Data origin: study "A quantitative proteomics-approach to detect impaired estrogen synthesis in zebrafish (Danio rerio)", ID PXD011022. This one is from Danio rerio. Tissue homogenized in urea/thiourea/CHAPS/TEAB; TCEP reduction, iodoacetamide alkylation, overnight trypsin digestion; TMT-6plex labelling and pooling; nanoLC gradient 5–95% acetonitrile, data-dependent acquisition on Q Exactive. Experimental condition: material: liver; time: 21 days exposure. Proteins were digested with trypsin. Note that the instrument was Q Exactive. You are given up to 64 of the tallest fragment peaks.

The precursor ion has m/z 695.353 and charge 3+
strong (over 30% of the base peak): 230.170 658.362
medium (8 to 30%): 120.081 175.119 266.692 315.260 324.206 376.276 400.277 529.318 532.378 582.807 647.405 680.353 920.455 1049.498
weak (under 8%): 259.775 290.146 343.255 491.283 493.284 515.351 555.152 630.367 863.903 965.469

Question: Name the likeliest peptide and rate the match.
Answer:
* [TMT6plex]-LGEEFDETTADDRK[TMT6plex] 99%

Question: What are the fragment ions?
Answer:
immonium F 120.081
intact tag 230.170
y2++ 266.692
a1 315.260
y3++ 324.206
b1 343.255
y1 376.276
b2 400.277
y2-NH3 515.351
b3 529.318
y2 532.378
y8++ 582.807
a4 630.367
y3 647.405
b4 658.362
b6 920.455
b7 1049.498

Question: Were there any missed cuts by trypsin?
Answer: Yes; the enzyme missed 1, after R13.

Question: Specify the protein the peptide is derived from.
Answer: Fatty acid-binding protein 3, muscle and heart (fabp3, Q8UVG7), residues 67 to 80.